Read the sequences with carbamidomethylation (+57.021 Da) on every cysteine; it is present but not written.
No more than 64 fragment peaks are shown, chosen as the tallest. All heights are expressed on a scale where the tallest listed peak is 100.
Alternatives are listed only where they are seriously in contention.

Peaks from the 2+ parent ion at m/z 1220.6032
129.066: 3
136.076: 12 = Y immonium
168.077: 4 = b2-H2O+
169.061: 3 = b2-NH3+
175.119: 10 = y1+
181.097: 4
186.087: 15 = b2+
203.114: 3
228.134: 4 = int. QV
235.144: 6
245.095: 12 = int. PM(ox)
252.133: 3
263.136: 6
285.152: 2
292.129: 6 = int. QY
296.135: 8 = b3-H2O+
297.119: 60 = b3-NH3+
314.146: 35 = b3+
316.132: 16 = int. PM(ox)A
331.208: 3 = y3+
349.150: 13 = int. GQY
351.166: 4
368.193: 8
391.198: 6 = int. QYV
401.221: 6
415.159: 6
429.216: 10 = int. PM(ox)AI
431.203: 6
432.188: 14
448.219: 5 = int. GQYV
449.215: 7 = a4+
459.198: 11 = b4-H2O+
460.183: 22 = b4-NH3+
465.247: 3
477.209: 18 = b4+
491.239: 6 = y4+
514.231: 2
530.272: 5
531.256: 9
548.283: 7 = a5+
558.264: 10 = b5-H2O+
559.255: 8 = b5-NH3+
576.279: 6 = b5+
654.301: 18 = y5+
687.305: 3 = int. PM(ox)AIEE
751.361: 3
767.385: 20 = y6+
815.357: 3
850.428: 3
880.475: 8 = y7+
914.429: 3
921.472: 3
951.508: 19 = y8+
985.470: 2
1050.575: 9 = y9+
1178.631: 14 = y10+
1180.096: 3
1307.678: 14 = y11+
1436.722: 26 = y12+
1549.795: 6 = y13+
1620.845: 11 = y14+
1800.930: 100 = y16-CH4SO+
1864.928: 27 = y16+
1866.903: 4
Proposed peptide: QGQYVPM(ox)AIEEQVAIIYCGVR (confidence 99%)
Formula: C107H170N28O33S2
Precursor mass error: -0.3 ppm
Intensity explained: 84%
Measured neutral mass: 2439.192 Da
Order taken from the database: Q1-G2, P6-M7, G19-V20

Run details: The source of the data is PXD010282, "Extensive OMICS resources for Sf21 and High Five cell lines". Species in the dataset: Spodoptera frugiperda and Trichoplusia ni. Recorded for this sample: strain: Sf21; material: cells; extract: tryptic peptides, high pH reversed-phase prefractionated; method: MaxQuant Andromeda peak list, HCD FTMS. Peptides were generated by digestion with trypsin. Charge deconvolution was applied to those fragments whose charge was readable.